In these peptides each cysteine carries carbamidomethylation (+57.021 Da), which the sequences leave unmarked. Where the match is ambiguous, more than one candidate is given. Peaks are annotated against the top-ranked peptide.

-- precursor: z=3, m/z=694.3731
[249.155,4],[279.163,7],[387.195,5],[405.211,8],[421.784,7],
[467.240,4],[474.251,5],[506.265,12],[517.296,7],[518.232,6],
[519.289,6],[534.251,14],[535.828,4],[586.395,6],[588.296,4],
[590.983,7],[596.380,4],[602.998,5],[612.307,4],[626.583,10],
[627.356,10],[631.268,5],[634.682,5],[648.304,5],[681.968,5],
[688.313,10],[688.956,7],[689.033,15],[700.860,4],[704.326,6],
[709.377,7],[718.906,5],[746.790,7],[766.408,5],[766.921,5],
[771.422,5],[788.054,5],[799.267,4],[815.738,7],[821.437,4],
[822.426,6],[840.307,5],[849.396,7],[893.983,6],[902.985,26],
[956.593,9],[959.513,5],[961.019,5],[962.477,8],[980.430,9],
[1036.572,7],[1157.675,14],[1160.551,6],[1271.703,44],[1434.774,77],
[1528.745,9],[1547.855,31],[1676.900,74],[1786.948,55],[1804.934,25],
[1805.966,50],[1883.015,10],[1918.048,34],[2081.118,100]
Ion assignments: y5 586.395 | y7²⁺ 421.784 | y8 956.593 | y9²⁺ 535.828 | y10 1157.675 | y11 1271.703 | y12 1434.774 | y13 1547.855 | y14 1676.900 | y15 1804.934 | y15²⁺ 902.985 | y16 1918.048 | y16²⁺ 959.513 | b3 405.211 | b4 534.251 | y11-H2O²⁺ 627.356 | y12-NH3²⁺ 709.377 | y15-H2O 1786.948 | y15-H2O²⁺ 893.983 | b3-H2O 387.195 | a2 249.155 | a4 506.265 | prec 2081.118
Suggested sequence: YLQEIYNSNNQKIVNLK, very strong, 99%
Formula: C93H149N25O29 | Mass error: +1.0 ppm | Explained intensity: 66% | Neutral mass: 2080.097 Da | Stretches of unproven order: Q11-K12, I13-K17

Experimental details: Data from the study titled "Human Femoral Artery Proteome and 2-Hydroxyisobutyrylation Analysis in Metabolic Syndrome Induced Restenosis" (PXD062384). Biological source: Homo sapiens. Digestion protease: trypsin. Instrument of acquisition: timsTOF Pro. Where isotope peaks gave a fragment's charge, it was converted to its singly charged m/z.